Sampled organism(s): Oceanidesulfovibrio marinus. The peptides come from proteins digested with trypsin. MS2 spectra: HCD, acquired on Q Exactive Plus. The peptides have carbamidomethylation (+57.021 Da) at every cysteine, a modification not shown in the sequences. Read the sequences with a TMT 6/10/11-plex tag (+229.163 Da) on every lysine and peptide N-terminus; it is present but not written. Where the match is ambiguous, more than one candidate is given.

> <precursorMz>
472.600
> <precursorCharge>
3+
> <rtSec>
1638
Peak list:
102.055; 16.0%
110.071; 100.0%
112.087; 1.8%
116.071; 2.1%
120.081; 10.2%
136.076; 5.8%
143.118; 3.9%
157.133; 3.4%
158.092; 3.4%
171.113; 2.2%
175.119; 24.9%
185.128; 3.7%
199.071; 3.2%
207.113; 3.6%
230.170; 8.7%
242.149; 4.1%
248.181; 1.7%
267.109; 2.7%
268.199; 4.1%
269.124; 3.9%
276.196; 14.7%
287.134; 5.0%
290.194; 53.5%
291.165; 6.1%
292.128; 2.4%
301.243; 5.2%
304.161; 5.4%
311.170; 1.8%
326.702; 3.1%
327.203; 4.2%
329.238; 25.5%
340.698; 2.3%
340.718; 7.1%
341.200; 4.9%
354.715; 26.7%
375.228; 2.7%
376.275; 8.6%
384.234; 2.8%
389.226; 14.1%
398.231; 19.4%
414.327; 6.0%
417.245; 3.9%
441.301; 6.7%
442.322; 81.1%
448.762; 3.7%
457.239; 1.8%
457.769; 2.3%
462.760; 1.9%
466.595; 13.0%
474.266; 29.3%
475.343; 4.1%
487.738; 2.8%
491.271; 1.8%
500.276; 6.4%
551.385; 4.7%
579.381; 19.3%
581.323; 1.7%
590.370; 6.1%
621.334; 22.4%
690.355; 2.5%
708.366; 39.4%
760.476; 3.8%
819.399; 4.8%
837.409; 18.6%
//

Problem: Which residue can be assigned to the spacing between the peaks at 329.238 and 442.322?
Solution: Subtraction gives 113.084, which matches the residue mass of leucine or isoleucine (L/I) (113.084).

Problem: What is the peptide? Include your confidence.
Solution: VIHESFGIER (confidence 0.99)

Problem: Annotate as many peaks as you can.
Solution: immonium E 102.055 | immonium H 110.071 | immonium R-NH3 112.087 | immonium F 120.081 | internal GI-CO 143.118 | y1-NH3 158.092 | internal GI 171.113 | y1 175.119 | cleaved tag 230.170 | internal HE 267.109 | y2-NH3 287.134 | b3^2 290.194 | internal SFG 292.128 | a1 301.243 | y2 304.161 | y5^2 311.170 | b1 329.238 | b4^2 354.715 | b5-H2O^2 389.226 | b5^2 398.231 | a2 414.327 | y3 417.245 | b2 442.322 | y4-NH3 457.239 | b6-H2O^2 462.760 | parent-H2O^3 466.595 | y4 474.266 | y8^2 487.738 | b7-H2O^2 491.271 | b7^2 500.276 | a3 551.385 | b3 579.381 | y5 621.334 | y6-H2O 690.355 | y6 708.366 | y7-H2O 819.399 | y7 837.409

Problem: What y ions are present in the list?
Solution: y1, y2, y3, y4, y5, y6, y7 and y8.

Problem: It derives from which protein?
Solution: Glyceraldehyde-3-phosphate dehydrogenase (gap, A0A6P1ZJK8), residues 166 to 175.